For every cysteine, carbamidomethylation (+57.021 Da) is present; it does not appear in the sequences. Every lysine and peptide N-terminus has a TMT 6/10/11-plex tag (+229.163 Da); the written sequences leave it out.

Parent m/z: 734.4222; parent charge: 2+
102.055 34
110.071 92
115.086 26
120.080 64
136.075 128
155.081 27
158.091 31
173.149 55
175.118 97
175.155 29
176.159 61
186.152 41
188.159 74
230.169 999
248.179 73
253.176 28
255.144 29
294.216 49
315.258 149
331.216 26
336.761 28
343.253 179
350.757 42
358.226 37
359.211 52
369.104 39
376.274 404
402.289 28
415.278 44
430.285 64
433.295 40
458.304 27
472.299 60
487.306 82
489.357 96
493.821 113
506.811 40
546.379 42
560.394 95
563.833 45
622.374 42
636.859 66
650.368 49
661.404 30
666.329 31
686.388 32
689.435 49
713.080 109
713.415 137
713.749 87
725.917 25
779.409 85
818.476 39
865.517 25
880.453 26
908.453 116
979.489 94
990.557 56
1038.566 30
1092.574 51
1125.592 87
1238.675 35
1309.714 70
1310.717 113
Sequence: LSGYEEALK [firm]
Share of listed intensity explained: 57%; Bonds covered: 8 of 8; From protein: Cytoskeleton-associated protein 5 (Ckap5, A2AGT5); Observed mass: 1466.830 Da; Order not fixed by the main ion series: none
Annotation: 376.274: y_1; 489.357: y_2; 560.394: y_3; 689.435: y_4; 818.476: y_5; 1038.566: y_7; 1125.592: y_8; 343.253: b_1; 430.285: b_2; 487.306: b_3; 650.368: b_4; 779.409: b_5; 908.453: b_6; 979.489: b_7; 1092.574: b_8; 315.258: a_1; 402.289: a_2; 622.374: a_4; 880.453: a_6; 725.917: precursor-NH3^2; 102.055: Imm-E; 136.075: Imm-Y; 230.169: whole tag

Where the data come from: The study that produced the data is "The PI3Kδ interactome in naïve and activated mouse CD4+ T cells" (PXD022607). The sample material stems from Mus musculus. The sample: material: CD4+ T cell blasts; extract: streptavidin affinity purification; mixed: p110δ-AviTag vs control pull-down, unstimulated vs TCR-stimulated. Digest: trypsin. The fragmentation method was HCD, and the measurements were made on Q Exactive Plus.